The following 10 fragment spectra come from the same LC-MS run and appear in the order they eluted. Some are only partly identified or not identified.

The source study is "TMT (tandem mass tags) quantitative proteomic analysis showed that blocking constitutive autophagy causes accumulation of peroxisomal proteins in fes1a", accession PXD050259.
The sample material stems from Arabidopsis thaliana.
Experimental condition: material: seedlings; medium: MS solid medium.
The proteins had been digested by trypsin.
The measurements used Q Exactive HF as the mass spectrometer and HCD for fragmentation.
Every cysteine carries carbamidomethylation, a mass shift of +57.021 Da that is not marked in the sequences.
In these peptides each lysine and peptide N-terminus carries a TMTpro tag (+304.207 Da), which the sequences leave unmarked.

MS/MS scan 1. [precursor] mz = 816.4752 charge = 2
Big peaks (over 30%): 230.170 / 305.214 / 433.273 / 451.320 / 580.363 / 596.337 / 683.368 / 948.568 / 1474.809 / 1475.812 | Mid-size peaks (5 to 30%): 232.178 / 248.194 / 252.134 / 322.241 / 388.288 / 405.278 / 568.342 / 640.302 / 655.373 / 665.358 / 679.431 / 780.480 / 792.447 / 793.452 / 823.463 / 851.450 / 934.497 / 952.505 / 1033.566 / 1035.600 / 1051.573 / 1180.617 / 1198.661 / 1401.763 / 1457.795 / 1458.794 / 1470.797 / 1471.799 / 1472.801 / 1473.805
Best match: QYSPATVEK selected as M+1
Estimated confidence: 99%
Runners-up: nothing close
Intensity explained: 70% | Cleavages seen: 7 of 8
Labelled peaks:
451.320 y1
580.363 y2
679.431 y3
780.480 y4
948.568 y6
1035.600 y7
1198.661 y8
433.273 b1
596.337 b2
683.368 b3
851.450 b5
952.505 b6
1051.573 b7
1180.617 b8
665.358 b3-H2O
934.497 b6-H2O
1033.566 b7-H2O
405.278 a1
568.342 a2
655.373 a3
823.463 a5
305.214 tag ion

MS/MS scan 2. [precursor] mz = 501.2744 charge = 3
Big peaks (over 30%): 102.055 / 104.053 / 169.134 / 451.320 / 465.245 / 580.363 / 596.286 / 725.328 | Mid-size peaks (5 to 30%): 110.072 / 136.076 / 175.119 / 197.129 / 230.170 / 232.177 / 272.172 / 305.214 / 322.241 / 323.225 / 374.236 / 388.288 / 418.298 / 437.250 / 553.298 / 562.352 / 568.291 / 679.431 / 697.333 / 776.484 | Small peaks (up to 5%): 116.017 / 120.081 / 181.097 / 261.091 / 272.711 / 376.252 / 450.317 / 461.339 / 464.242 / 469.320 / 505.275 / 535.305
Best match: CMEPVEK selected as M+1
Estimated confidence: 99%
Runners-up: nothing close
Intensity explained: 78% | Cleavages seen: 6 of 6
Labelled peaks:
451.320 y1
580.363 y2
679.431 y3
776.484 y4
465.245 b1
596.286 b2
725.328 b3
562.352 y2-H2O
437.250 a1
568.291 a2
697.333 a3
169.134 int PV-CO
197.129 int PV
261.091 int ME
102.055 E immonium
104.053 M immonium
305.214 tag ion

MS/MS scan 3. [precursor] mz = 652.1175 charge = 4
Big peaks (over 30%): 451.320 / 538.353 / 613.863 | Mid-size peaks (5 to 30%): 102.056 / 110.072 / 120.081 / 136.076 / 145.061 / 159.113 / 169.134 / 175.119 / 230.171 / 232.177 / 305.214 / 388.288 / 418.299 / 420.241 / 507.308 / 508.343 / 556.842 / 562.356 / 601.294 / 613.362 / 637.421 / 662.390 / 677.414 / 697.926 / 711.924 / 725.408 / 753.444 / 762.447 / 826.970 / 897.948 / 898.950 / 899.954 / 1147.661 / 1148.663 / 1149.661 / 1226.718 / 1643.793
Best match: VERPQVVNPVTEN[+0.9840]GGSVSK
Estimated confidence: 85%
Runners-up: VERPQVVNPVTENGGSVSK selected as M+1, probability 5%
Intensity explained: 60% | Cleavages seen: 10 of 18
Labelled peaks, taking the likeliest candidate:
451.320 y1
538.353 y2
637.421 y3
507.308 b6^2+
556.842 b7^2+
1226.718 b8
613.863 b8^2+
662.390 b9^2+
711.924 b10^2+
762.447 b11^2+
826.970 b12^2+
753.444 b11-H2O^2+
145.061 int GS
102.056 E immonium
305.214 tag ion

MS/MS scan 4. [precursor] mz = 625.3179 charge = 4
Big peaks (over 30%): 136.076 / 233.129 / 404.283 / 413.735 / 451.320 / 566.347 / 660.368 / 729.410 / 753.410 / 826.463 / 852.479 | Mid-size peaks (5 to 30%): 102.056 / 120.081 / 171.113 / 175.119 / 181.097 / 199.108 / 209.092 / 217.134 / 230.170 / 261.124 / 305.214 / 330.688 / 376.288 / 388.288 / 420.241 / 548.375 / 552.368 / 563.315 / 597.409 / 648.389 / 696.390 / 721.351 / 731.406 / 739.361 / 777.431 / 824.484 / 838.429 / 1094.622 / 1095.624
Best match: DMSTVQNATPFN[+0.9840]GVAPSTTVR
Estimated confidence: 60%
Runners-up: DMSTVQN[+0.9840]ATPFNGVAPSTTVR, probability 25%; DMSTVQ[+0.9840]NATPFNGVAPSTTVR, probability 5%
Labelled peaks, taking the likeliest candidate:
175.119 y1
563.315 y5
660.368 y6
330.688 y6^2+
731.406 y7
420.241 b1
739.361 b4
838.429 b5
721.351 b4-H2O
120.081 F immonium
305.214 tag ion

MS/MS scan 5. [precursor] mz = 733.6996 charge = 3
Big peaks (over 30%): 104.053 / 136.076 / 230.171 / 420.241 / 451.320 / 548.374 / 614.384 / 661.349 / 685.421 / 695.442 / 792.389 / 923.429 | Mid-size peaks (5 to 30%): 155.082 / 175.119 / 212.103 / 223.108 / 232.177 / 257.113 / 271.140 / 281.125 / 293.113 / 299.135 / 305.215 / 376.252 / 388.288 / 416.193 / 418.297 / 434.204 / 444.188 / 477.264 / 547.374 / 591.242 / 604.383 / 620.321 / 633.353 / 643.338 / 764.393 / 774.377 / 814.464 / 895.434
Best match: N[+0.9840]GPSMMPGGSYEAYK selected as M+1
Estimated confidence: 75%
Runners-up: nothing close
Labelled peaks:
451.320 y1
614.384 y2
685.421 y3
814.464 y4
420.241 b1
477.264 b2
661.349 b4
792.389 b5
923.429 b6
643.338 b4-H2O
774.377 b5-H2O
633.353 a4
764.393 a5
895.434 a6
155.082 int GP
212.103 int PGG
293.113 int YE
299.135 int PGGS
591.242 int PGGSYE
104.053 M immonium
136.076 Y immonium
305.215 tag ion

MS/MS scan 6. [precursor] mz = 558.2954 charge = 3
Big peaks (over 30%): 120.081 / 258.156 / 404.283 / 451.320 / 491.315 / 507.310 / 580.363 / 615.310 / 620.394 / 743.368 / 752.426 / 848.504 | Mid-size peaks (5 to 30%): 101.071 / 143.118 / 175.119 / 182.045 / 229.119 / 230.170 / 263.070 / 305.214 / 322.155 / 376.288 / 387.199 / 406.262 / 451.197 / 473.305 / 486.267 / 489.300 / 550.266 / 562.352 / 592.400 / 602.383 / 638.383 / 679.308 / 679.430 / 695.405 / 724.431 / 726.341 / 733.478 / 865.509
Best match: VSFGGLQEVEM[+15.9949]R selected as M+1
Estimated confidence: 99%
Runners-up: nothing close
Intensity explained: 64% | Cleavages seen: 11 of 11
Labelled peaks:
175.119 y1
322.155 y2
451.197 y3
550.266 y4
679.308 y5
404.283 b1
491.315 b2
638.383 b3
695.405 b4
752.426 b5
865.509 b6
258.156 y2-CH4SO
387.199 y3-CH4SO
486.267 y4-CH4SO
615.310 y5-CH4SO
743.368 y6-CH4SO
473.305 b2-H2O
376.288 a1
724.431 a5
229.119 int EV
101.071 Q immonium
120.081 F immonium
305.214 tag ion

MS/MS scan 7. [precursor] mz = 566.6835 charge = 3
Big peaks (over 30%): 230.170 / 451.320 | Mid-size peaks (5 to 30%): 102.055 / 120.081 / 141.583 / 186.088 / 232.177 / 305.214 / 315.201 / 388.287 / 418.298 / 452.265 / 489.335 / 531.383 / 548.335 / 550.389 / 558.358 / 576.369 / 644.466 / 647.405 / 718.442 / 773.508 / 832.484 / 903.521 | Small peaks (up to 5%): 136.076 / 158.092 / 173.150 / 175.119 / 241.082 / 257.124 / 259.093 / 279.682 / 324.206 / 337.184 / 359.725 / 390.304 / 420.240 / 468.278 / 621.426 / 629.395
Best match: LLIEESSAVK selected as M+1
Estimated confidence: 99%
Runners-up: nothing close
Intensity explained: 49% | Cleavages seen: 7 of 9
Labelled peaks:
451.320 y1
550.389 y2
621.426 y3
418.298 b1
531.383 b2
644.466 b3
773.508 b4
390.304 a1
241.082 int EE-H2O
259.093 int EE
102.055 E immonium
305.214 tag ion

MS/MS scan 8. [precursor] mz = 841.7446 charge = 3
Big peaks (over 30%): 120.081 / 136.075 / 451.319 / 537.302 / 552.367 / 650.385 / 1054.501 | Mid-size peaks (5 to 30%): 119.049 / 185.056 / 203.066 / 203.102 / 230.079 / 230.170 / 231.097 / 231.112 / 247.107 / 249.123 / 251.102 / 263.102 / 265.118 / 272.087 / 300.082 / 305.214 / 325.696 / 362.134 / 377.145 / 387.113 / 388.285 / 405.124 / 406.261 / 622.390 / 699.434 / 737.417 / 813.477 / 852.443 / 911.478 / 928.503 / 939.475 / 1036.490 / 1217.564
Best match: TMISDSDYTEFDNFTK selected as M+1
Estimated confidence: 99%
Runners-up: nothing close
Intensity explained: 91% | Cleavages seen: 13 of 15
Labelled peaks:
451.319 y1
552.367 y2
699.434 y3
813.477 y4
928.503 y5
406.261 b1
537.302 b2
650.385 b3
737.417 b4
852.443 b5
939.475 b6
1054.501 b7
1217.564 b8
911.478 y5-NH3
1036.490 b7-H2O
622.390 a3
185.056 int SD-H2O
203.066 int SD
203.102 int TE-CO
230.079 int DN
231.097 int TE
231.112 int FT-H2O
247.107 int YT-H2O
249.123 int FT
263.102 int FD
265.118 int YT
377.145 int FDN
405.124 int SDSD
120.081 F immonium
136.075 Y immonium
305.214 tag ion

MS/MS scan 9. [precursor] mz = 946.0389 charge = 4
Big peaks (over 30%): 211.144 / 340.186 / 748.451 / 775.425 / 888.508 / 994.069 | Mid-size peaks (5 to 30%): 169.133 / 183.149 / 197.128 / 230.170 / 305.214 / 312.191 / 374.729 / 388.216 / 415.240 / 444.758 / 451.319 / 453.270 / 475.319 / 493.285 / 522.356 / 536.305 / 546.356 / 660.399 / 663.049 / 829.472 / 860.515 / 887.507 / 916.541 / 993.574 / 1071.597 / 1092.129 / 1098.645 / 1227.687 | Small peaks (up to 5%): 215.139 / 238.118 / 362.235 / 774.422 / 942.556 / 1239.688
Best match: GLANDLPLELIGTPVPPSKDVEPAPEAK selected as M+1
Estimated confidence: 90%
Runners-up: nothing close
Intensity explained: 72% | Cleavages seen: 12 of 27
Labelled peaks:
451.319 y1
522.356 y2
748.451 y4
374.729 y4^2+
916.541 y6
362.235 b1
475.319 b2
546.356 b3
660.399 b4
775.425 b5
888.508 b6
1098.645 b8
1227.687 b9
860.515 a6
169.133 int PV-CO
183.149 int LP-CO
197.128 int PV
211.144 int LP
340.186 int PLE
453.270 int LPLE
829.472 int PPSKD
305.214 tag ion

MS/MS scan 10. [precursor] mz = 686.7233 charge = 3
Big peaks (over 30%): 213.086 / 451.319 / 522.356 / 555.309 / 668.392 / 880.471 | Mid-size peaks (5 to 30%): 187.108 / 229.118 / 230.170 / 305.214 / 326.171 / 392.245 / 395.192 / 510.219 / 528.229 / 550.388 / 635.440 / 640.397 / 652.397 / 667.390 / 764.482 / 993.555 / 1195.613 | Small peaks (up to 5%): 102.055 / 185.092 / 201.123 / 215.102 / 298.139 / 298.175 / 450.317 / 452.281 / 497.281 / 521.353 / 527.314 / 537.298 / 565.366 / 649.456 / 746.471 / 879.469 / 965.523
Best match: SYLPDLSDVELAK
Estimated confidence: 99%
Runners-up: nothing close
Intensity explained: 84% | Cleavages seen: 10 of 12
Labelled peaks:
451.319 y1
522.356 y2
635.440 y3
764.482 y4
392.245 b1
555.309 b2
668.392 b3
880.471 b5
993.555 b6
1195.613 b8
746.471 y4-H2O
537.298 b2-H2O
527.314 a2
640.397 a3
185.092 int PD-CO
187.108 int DV-CO
201.123 int LS
213.086 int PD
215.102 int DV
229.118 int DL
326.171 int LPD
528.229 int PDLSD
102.055 E immonium
305.214 tag ion